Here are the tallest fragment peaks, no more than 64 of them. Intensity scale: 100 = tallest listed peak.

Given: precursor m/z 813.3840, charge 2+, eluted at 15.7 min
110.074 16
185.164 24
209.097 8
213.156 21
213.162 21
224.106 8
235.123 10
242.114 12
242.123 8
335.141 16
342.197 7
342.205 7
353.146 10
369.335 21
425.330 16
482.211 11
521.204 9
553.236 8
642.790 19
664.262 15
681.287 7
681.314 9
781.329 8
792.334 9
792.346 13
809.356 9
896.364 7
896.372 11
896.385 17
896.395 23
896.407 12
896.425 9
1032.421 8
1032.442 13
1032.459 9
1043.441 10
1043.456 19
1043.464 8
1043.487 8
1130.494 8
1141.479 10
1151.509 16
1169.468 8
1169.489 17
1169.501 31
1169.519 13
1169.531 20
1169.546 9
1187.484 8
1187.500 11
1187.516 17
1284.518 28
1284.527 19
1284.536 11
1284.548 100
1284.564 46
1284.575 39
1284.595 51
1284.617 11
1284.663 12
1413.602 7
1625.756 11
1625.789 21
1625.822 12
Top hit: LVEPGSFSQQNGEHP (firm)
Error: +3.3 ppm
Matched intensity: 30%
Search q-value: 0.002
Protein's organism: Homo sapiens
Measured neutral mass: 1624.753 Da
Order not fixed by the main ion series: L1-V2, N11-P15
Assignments: 110.074 [immonium H], 185.164 [a2], 213.162 [b2], 242.114 [int(PGS)], 342.205 [b3], 553.236 [y5], 642.790 [y12^2], 664.262 [y6-NH3], 681.287 [y6], 792.334 [y7-NH3], 809.356 [y7], 896.385 [y8], 1043.456 [y9], 1130.494 [y10], 1169.501 [y11-H2O], 1169.546 [b11-H2O], 1187.500 [y11], 1284.564 [y12], 1413.602 [y13], 1625.756 [p]

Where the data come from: The sample is from Homo sapiens. Experimental condition: run type: fraction series; strain: IHW09100; material: HLA-homozygous B lymphoblastoid cells; medium: RPMI with 15% fetal bovine serum and sodium pyruvate; extract: HLA-DQ-bound peptides (SPVL3 antibody affinity eluate); fraction: RP-HPLC fraction 18. Which protease was used? None; the peptides were measured undigested. The instrument was TripleTOF 5600.